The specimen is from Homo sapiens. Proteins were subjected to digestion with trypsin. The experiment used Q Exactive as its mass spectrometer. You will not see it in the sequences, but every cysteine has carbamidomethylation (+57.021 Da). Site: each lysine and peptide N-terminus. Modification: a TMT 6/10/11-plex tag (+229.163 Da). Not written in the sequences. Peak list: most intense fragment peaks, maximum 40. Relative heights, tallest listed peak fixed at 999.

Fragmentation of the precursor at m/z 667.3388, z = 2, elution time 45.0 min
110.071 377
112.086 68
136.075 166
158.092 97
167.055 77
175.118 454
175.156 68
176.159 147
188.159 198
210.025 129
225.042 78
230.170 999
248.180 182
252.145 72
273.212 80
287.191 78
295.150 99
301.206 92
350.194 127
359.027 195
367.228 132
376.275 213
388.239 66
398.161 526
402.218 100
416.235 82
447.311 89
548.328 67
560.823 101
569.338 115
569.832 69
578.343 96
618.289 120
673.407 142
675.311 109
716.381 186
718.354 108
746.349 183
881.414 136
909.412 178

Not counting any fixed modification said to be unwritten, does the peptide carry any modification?
No, there is none to report.

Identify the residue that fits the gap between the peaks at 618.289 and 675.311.
Between the peaks lies a gap of 57.022, matching glycine (G), for which the residue mass is 57.021.

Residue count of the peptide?
The peptide is 10 residues long.

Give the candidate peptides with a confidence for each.
GESDGAYIHR
How sure: very high, 99%

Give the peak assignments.
cleaved tag	230.170
y1	175.118
Imm-H	110.071
y6	716.381
b6	746.349
b7	909.412
Imm-Y	136.075
a7	881.414
b4	618.289
b5	675.311
a6	718.354
y2-NH3	295.150
y1-NH3	158.092
b2	416.235
b1	287.191
Imm-R-NH3	112.086
a2	388.239

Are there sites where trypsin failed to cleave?
No site was missed.

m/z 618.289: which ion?
At m/z 618.289: b4, corresponding to the first 4 residues (GESD), charge 1+.

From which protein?
Coiled-coil domain-containing protein 137 (CCDC137, Q6PK04), residues 119 to 128.

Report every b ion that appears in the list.
b1, b2, b4, b5, b6 and b7.